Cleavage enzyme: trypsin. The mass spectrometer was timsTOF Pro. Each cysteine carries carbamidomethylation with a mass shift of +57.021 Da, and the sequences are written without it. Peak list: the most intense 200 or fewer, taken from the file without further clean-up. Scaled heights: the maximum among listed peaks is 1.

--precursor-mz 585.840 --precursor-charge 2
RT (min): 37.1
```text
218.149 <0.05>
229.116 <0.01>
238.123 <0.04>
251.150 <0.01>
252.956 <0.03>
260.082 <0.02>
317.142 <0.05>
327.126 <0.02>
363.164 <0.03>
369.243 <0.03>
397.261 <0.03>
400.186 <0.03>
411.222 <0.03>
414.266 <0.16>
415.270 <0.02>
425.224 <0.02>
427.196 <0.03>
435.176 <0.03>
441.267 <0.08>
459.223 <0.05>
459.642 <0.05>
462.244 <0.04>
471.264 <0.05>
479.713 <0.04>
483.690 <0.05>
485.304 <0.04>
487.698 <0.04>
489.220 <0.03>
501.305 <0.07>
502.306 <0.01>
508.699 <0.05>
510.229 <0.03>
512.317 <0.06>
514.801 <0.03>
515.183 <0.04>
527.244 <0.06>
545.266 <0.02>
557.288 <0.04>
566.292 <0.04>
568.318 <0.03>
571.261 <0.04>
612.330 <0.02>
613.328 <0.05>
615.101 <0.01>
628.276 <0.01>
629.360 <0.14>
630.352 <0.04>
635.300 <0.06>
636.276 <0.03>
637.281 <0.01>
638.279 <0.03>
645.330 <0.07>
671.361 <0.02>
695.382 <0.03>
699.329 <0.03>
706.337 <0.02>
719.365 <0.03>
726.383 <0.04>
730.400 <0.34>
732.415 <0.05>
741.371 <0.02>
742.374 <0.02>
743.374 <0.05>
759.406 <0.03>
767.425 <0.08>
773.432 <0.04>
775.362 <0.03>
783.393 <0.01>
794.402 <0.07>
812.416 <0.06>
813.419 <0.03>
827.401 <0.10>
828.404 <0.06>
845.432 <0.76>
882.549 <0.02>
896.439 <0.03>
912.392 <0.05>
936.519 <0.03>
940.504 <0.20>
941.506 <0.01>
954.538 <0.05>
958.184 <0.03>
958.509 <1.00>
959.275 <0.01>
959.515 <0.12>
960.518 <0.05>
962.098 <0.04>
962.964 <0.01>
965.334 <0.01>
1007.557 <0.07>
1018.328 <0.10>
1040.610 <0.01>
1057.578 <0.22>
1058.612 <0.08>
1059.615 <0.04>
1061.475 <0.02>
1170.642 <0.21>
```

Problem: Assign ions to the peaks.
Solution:
218.15: y2
414.27: y4
501.31: y5
251.15: y5++
629.36: y6
730.40: y7
845.43: y8
958.51: y9
1057.58: y10
441.27: b4
612.33: y6-NH3
940.50: y9-H2O
229.12: int. LD
317.14: int. TQS
415.27: y4 isotope
502.31: y5 isotope
941.51: y9-H2O isotope
959.52: y9 isotope
960.52: y9 2nd isotope

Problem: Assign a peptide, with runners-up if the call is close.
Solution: IVLDTQSPVAK (almost certain, 99%)

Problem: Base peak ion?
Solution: m/z 958.509 is identified as y9, representing the last 9 residues (LDTQSPVAK), charge 1+.